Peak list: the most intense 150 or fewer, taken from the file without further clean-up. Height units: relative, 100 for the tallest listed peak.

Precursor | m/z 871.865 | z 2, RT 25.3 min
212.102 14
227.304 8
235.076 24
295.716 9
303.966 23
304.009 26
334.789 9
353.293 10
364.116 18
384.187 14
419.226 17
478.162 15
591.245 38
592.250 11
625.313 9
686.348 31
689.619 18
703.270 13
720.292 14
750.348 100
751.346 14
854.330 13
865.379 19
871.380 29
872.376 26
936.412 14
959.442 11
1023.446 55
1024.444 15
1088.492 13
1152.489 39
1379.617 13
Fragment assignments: 235.076 = b2, 364.116 = b3, 419.226 = y4, 478.162 = b4, 591.245 = b5, 592.250 = b5 iso1, 686.348 = y7-CH4SO, 703.270 = b6-NH3, 720.292 = b6, 750.348 = y7, 751.346 = y7 iso1, 865.379 = y8, 936.412 = y9, 959.442 = y10-CH4SO, 1023.446 = y10, 1024.444 = y10 iso1, 1088.492 = y11-CH4SO, 1152.489 = y11, 1379.617 = y13
Peptide: M[+15.9949]SENLESADPSM[+15.9949]TGNK
Chance of being right: 99%
Molecular formula: C67H111N19O31S2 | Explained intensity: 69% | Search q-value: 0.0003 | Protein match: Ras-related protein Rab-3 (rab3aa, Q6DHJ2) | Position in protein: 187-202 | Stretches of unproven order: M1-S2, P10-M12, T13-K16

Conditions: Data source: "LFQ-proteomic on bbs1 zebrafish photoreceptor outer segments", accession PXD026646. Sample from Danio rerio. Protein digestion was performed with trypsin. Instrument: Q Exactive HF; fragmentation: HCD.